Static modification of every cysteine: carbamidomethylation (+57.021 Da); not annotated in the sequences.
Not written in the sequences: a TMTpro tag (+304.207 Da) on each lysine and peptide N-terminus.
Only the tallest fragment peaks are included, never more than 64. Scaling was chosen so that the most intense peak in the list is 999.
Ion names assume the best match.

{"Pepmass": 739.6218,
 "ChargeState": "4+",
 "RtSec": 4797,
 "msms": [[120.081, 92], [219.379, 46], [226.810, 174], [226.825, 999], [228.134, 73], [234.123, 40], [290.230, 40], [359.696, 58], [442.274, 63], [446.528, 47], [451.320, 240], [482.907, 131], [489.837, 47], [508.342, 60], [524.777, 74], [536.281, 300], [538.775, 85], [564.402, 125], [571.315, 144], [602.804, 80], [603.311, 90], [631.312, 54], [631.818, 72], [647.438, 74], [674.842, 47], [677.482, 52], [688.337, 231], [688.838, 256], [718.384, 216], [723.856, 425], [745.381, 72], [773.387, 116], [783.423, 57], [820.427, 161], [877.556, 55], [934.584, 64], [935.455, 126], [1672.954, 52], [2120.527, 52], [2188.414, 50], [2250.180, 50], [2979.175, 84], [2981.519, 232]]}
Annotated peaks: 536.28 y4 | 820.43 y7 +ANV | 935.46 y8 +D | 442.27 b1 +H | 571.32 b2 +E | 718.38 b3 +F | 359.70 b3++ | 538.78 b6++ +PNF | 602.80 b7++ +Q | 631.31 b8++ +G | 688.34 b9++ +N | 723.86 b10++ +A | 773.39 b11++ +V | 120.08 F immonium | 603.31 b7++ M+1 | 631.82 b8++ M+1 | 688.84 b9++ M+1
Potential peptides:
1. HEFPNFQGNAVINFTDANVPYTR (99%)
Modified residues: only the fixed ones
Elemental formula: C128[13C]7H196N34[15N]2O39
Calculated monoisotopic mass: 2954.4636 Da
Matched intensity: 46%
Bond coverage: 12 of 22
Residues whose order the peaks leave open: P4-F6, I12-T15, A17-V19, P20-R23

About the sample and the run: Digestion: trypsin. The instrument in this experiment was Orbitrap Fusion Lumos.